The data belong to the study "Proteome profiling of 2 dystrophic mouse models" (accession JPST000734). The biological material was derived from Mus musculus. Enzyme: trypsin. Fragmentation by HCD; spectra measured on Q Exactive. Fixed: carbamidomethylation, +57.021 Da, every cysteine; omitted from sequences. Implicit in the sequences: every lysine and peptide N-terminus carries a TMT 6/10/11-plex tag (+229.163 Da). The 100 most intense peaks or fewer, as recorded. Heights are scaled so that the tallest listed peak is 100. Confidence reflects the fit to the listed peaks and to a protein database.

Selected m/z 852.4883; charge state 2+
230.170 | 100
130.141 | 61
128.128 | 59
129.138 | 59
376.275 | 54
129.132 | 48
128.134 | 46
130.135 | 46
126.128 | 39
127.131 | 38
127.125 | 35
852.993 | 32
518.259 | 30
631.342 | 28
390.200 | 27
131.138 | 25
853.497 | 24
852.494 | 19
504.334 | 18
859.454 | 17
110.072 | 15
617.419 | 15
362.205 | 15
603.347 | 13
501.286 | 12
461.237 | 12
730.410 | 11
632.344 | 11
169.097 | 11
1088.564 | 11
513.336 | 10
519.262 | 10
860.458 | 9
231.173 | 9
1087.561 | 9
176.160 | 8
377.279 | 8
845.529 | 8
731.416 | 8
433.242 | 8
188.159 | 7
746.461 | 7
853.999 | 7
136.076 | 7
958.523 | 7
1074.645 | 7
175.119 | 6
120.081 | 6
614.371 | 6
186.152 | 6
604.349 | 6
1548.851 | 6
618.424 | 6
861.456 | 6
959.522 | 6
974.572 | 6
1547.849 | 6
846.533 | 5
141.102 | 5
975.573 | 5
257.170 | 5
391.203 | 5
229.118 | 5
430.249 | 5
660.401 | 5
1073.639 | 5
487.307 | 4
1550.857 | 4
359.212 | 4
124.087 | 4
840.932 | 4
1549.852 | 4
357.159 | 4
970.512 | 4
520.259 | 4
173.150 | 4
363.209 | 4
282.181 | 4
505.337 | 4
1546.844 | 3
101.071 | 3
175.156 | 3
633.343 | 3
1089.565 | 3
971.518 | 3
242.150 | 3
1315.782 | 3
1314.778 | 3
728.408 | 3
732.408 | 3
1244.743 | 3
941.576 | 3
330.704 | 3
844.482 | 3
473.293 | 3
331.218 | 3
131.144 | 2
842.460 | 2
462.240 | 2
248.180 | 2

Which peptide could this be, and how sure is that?
CAGIVEVEIQK
Estimated confidence: confident

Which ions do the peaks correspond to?
101.07 [Q immonium] | 126.13 [tag reporter] | 127.13 [tag reporter] | 127.13 [tag reporter] | 128.13 [tag reporter] | 128.13 [tag reporter] | 129.13 [tag reporter] | 129.14 [tag reporter] | 130.14 [tag reporter] | 130.14 [tag reporter] | 131.14 [tag reporter] | 131.14 [tag reporter] | 229.12 [VE internal] | 230.17 [cleaved tag] | 231.17 [cleaved tag isotope] | 242.15 [IQ internal] | 362.21 [a1] | 363.21 [a1 isotope] | 376.28 [y1] | 377.28 [y1 isotope] | 390.20 [b1] | 391.20 [b1 isotope] | 433.24 [a2] | 461.24 [b2] | 462.24 [b2 isotope] | 487.31 [y2-17] | 504.33 [y2] | 505.34 [y2 isotope] | 518.26 [b3] | 519.26 [b3 isotope] | 603.35 [a4] | 604.35 [a4 isotope] | 617.42 [y3] | 618.42 [y3 isotope] | 631.34 [b4] | 632.34 [b4 isotope] | 633.34 [b4 2nd isotope] | 730.41 [b5] | 731.42 [b5 isotope] | 746.46 [y4] | 845.53 [y5] | 846.53 [y5 isotope] | 852.49 [parent^2] | 852.99 [parent^2 isotope] | 853.50 [parent^2 2nd isotope] | 854.00 [parent^2 3rd isotope] | 859.45 [b6] | 860.46 [b6 isotope] | 861.46 [b6 2nd isotope] | 958.52 [b7] | 959.52 [b7 isotope] | 974.57 [y6] | 975.57 [y6 isotope] | 1073.64 [y7] | 1087.56 [b8] | 1088.56 [b8 isotope] | 1089.57 [b8 2nd isotope] | 1314.78 [y10] | 1315.78 [y10 isotope]

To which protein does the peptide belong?
Scavenger receptor cysteine-rich type 1 protein M130 (Cd163, Q2VLH6), residues 381 to 391.

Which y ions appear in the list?
y1, y2, y3, y4, y5, y6, y7 and y10.